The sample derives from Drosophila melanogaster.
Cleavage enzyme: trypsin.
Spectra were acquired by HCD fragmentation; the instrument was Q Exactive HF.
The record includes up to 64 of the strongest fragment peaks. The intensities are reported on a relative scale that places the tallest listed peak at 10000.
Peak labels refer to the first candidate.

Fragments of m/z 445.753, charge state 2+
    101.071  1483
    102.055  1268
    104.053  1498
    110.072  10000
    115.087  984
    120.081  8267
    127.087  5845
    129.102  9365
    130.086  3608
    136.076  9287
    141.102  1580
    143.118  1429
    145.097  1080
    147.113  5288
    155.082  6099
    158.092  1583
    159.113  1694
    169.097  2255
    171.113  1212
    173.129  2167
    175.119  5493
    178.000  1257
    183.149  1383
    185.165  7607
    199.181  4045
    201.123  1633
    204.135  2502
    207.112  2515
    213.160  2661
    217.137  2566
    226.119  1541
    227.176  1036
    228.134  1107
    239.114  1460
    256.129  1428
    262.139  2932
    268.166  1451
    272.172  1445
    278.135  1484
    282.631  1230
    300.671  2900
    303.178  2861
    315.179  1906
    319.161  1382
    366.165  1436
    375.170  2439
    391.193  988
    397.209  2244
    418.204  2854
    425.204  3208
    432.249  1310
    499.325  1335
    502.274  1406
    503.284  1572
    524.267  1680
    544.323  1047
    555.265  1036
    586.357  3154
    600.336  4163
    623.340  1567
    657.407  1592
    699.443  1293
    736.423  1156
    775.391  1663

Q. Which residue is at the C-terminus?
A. Lysine, K.

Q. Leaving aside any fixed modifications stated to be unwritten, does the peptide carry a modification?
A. No, nothing to report.

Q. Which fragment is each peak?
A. y1 (147.11), y2 (262.14), y3 (425.20), y4 (524.27), y5 (623.34), y6 (736.42), b2 (155.08), b3 (268.17), y1-H2O (129.10), y1-NH3 (130.09), a2 (127.09), imm. Y (136.08)

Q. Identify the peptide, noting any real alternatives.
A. GPLVVYDK
How sure: very strong

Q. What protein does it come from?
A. Large ribosomal subunit protein uL4 (RpL4, P09180), residues 209 to 216 (shared; other genes: 1).

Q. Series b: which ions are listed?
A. b2 and b3.

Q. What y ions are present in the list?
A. y1, y2, y3, y4, y5 and y6.